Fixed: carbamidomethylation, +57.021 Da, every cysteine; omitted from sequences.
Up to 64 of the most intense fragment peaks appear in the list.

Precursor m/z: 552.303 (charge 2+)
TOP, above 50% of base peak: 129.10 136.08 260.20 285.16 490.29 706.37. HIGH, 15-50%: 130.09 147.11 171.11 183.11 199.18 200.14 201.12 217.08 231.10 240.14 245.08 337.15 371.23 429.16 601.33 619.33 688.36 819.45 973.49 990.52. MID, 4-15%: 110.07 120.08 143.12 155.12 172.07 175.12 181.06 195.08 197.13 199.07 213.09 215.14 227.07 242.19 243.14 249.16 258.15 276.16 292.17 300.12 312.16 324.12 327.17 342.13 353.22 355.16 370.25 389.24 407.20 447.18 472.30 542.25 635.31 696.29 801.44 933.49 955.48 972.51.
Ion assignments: 706.37 y6 | 129.10 y1-H2O | 260.20 y2 | 285.16 b3 | 490.29 y4 | 147.11 y1 | 619.33 y5 | 990.52 y9 | 130.09 y1-NH3 | 973.49 y9-NH3 | 183.11 int(LS-H2O) | 371.23 y3-H2O | 171.11 b2 | 231.10 int(ET) | 217.08 int(SE) | 201.12 int(LS) | 688.36 y6-H2O | 601.33 y5-H2O | 819.45 y7 | 933.49 y8 | 447.18 int(SETE) | 242.19 y2-H2O | 215.14 int(EL-CO) | 172.07 int(GN) | 972.51 y9-H2O | 389.24 y3 | 801.44 y7-H2O | 213.09 int(ET-H2O) | 143.12 a2 | 199.07 int(SE-H2O) | 243.14 int(EL)
Matches: {"LGNLSETELK": "99%"}
Modifications: none
Source protein: Tropomodulin-3 (TMOD3, Q9NYL9)
Protein positions: 21-30
Measured neutral mass: 1102.591 Da
Order not fixed by the main ion series: none

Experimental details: organism=Homo sapiens. Ions fragmented via HCD.